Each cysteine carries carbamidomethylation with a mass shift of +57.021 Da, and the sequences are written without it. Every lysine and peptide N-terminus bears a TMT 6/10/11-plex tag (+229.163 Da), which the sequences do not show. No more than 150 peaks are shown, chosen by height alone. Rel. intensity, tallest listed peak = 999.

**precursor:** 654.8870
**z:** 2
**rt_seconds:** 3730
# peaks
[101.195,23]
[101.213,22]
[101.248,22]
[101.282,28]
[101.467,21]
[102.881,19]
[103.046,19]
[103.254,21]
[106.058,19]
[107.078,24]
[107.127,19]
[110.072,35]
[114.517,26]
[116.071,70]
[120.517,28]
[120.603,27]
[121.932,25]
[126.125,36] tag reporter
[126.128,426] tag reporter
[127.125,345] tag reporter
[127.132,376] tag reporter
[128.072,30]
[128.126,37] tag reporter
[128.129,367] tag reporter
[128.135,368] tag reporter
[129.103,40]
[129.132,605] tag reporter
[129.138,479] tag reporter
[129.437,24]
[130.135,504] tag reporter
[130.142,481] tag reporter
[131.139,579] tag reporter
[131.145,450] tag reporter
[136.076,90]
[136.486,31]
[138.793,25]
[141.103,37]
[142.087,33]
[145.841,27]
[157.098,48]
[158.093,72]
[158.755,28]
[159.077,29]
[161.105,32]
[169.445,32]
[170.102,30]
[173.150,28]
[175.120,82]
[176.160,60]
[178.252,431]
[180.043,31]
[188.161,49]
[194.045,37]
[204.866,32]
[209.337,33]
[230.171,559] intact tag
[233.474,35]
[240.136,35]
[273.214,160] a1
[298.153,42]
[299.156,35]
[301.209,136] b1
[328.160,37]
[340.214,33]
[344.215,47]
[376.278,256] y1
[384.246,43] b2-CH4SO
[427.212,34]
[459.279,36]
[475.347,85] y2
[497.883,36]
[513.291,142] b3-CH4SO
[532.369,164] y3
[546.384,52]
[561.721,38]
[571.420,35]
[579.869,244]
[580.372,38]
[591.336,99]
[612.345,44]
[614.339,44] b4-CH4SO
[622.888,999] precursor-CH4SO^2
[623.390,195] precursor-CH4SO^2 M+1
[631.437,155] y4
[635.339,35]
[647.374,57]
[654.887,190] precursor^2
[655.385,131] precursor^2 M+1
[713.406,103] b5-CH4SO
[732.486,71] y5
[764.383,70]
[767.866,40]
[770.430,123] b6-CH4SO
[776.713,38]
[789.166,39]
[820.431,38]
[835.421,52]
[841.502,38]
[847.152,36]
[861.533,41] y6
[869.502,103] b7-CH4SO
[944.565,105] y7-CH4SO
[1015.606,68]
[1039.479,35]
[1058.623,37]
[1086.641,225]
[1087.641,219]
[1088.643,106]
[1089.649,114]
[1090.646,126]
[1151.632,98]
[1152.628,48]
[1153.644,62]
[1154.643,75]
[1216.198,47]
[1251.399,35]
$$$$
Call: AM(ox)ETVGVK
Match confidence: good
PTMs: oxidation on M2
Formula: C51[13C]8H103N11[15N]2O17S
Calculated mass: 1307.7525 Da
Precursor error: +5.3 ppm
Taxon: Desulfitobacterium hafniense
Observed mass: 1307.759 Da

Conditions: The sample analysed here came from Desulfitobacterium hafniense DCB-2. Sample details: strain: DCB-2; material: cells; extract: OFF-Gel peptide fraction; fraction: 06. The peptides come from proteins digested with trypsin. Which instrument and fragmentation? Orbitrap Fusion Lumos and HCD.